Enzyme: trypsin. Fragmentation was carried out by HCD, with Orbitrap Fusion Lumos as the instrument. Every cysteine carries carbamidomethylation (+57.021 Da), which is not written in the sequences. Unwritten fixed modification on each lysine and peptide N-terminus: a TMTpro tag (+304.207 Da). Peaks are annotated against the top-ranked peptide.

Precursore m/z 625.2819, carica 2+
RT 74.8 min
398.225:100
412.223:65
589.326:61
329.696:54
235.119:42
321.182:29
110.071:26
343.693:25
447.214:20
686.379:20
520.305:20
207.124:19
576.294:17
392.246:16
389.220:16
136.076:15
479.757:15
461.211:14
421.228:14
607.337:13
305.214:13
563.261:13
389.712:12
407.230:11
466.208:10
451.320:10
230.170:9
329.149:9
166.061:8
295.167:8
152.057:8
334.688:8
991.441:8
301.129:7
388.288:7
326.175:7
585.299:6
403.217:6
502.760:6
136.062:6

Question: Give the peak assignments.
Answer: 412.223 b(5)-H3PO4(2+), 589.326 b(3)-H3PO4, 110.071 H immonium, 686.379 b(4)-H3PO4, 520.305 b(2), 576.294 prec-H3PO4(2+), 392.246 b(1), 136.076 Y immonium, 461.211 b(5)(2+), 305.214 tag ion, 563.261 y(4), 466.208 y(3), 329.149 y(2)

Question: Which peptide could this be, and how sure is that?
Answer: SQS(ph)PHYF
Confidence: 99%